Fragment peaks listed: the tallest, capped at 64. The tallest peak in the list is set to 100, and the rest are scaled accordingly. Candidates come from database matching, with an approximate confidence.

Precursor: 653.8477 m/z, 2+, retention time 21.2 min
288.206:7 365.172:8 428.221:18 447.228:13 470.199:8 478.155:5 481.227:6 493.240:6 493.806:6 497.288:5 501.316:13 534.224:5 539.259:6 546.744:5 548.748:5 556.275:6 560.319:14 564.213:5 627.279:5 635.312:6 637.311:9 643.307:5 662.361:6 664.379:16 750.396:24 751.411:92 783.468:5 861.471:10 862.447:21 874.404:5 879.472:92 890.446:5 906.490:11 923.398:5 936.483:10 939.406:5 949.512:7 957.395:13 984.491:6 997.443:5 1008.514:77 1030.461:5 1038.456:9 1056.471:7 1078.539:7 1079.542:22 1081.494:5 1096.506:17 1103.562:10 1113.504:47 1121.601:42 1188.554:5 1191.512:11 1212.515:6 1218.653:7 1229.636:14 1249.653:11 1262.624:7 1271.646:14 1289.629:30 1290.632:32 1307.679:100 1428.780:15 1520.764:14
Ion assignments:
288.206: y2 +LR
501.316: y4 +NV
664.379: y5 +Y
751.411: y6 +S
879.472: y7 +Q
1008.514: y8 +E
1121.601: y9 +L
1249.653: y10 +Q
428.221: b4
556.275: b5 +Q
643.307: b6 +S
862.447: y7-NH3
Rank 1: GQLEQSYNVLR, probability 99%
Chemical formula: C56H91N17O19; Error: +10.0 ppm; Bonds covered: 8 of 10; Precursor neutral mass: 1305.681 Da

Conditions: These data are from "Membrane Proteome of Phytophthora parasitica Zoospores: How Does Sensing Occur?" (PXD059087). Source species: Phytophthora nicotianae. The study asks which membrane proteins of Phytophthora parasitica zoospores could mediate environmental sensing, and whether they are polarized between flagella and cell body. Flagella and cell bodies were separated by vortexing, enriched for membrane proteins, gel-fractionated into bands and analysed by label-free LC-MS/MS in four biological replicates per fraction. The sample: material: zoospore flagella membrane fraction; time: zoospore stage; medium: V8 liquid medium, then 2% water agar for 7 days, zoospores released in water; extract: membrane-enriched (Mem-PER), SDS-PAGE gel band in-gel tryptic digest. Proteins were proteolysed with trypsin. MS instrument: timsTOF Pro.